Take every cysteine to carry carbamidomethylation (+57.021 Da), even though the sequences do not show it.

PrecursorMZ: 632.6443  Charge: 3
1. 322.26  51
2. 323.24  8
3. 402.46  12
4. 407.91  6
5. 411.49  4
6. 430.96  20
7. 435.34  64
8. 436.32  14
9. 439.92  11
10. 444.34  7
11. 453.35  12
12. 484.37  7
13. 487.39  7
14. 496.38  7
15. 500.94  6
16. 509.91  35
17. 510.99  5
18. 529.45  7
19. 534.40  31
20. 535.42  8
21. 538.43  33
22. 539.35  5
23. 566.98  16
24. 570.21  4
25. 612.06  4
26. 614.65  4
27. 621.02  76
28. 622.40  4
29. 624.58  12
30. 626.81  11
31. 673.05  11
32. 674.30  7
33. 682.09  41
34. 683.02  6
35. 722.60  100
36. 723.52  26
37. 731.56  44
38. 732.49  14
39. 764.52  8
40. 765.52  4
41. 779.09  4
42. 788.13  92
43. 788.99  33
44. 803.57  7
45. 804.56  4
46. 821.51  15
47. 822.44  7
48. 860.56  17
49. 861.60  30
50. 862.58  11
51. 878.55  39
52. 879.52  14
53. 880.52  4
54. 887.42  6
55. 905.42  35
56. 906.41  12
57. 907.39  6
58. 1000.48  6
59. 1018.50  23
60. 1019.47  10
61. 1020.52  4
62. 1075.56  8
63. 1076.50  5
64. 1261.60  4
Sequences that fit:
#1 IGTGDTECALGGETVLFR 99%
Modifications: only the fixed ones
Calculated mass: 1894.9095 Da
Mass error: +0.8 ppm
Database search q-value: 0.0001
Neutral mass: 1894.911 Da
Residues the ladder does not order: I1-E7, C8-A9
Fragment ions:
* 322.26 = y2
* 435.34 = y3
* 534.40 = y4
* 764.52 = y6
* 821.51 = y7
* 411.49 = y7^2
* 878.55 = y8
* 439.92 = y8^2
* 496.38 = y9^2
* 612.06 = y11^2
* 674.30 = b7
* 905.42 = b9
* 453.35 = b9^2
* 1018.50 = b10
* 509.91 = b10^2
* 1075.56 = b11
* 538.43 = b11^2
* 566.98 = b12^2
* 1261.60 = b13
* 682.09 = b14^2
* 731.56 = b15^2
* 788.13 = b16^2
* 861.60 = b17^2
* 803.57 = y7-H2O
* 860.56 = y8-H2O
* 487.39 = y9-H2O^2
* 887.42 = b9-H2O
* 1000.48 = b10-H2O
* 500.94 = b10-H2O^2
* 529.45 = b11-H2O^2
* 622.40 = b13-H2O^2
* 673.05 = b14-H2O^2
* 722.60 = b15-H2O^2
* 779.09 = b16-H2O^2
* 626.81 = precursor-H2O^3
* 436.32 = y3 13C
* 535.42 = y4 13C
* 765.52 = y6 13C
* 804.56 = y7-H2O 13C
* 822.44 = y7 13C
* 879.52 = y8 13C
* 906.41 = b9 13C
* 1019.47 = b10 13C
* 1076.50 = b11 13C

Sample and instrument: Organism(s): Eubacterium limosum. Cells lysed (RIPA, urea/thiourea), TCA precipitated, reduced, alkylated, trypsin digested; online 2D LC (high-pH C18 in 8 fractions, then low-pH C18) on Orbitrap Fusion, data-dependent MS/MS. Sample conditions: strain: ATCC 8486; genome: CP019962.1; material: cells; treatment: gamma-butyrobetaine as growth substrate; dose: 50 mM; medium: defined anaerobic low salt medium. Proteolysis: trypsin. Instrument = Orbitrap Fusion. The fragment scans are low resolution (about ±0.5 m/z).